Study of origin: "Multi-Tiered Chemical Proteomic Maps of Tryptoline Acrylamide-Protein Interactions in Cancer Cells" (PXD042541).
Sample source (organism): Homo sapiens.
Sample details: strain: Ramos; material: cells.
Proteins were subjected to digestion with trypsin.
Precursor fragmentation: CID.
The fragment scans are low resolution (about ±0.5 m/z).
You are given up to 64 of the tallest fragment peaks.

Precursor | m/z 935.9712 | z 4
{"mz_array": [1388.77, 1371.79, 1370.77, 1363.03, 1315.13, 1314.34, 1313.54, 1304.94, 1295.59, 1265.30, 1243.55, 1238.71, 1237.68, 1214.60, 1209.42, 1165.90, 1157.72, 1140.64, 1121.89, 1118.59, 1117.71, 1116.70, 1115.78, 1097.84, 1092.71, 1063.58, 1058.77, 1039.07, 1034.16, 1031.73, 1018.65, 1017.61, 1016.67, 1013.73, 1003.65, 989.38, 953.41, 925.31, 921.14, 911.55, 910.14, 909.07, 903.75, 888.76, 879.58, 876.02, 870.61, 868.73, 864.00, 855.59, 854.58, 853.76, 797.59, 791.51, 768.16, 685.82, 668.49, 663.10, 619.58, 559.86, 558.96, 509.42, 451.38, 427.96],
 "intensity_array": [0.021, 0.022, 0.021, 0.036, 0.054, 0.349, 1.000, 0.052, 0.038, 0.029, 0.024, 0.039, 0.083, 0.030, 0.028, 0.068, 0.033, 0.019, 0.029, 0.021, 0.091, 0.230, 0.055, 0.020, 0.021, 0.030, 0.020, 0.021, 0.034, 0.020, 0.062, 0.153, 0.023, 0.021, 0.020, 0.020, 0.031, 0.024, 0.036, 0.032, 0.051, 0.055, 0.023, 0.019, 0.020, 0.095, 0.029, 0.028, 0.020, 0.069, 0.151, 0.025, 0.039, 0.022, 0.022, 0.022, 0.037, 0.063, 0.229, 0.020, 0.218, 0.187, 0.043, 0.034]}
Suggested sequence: [TMTpro]-SYIEGYVPSQADVAVFEAVSSPPPADLC[Trioxidation]HALR, 35%; or none of these, 65%
What each peak is: 509.42 b6 2+, 558.96 b7 2+, 619.58 y11 2+, 668.49 b3, 791.51 y15 2+, 797.59 b4, 854.58 b5, 855.59 b5 isotope, 876.02 y25 3+, 1017.61 b6, 1018.65 b6 isotope, 1116.70 b7, 1117.71 b7 isotope, 1140.64 y10, 1237.68 y11, 1238.71 y11 isotope, 1313.54 y25 2+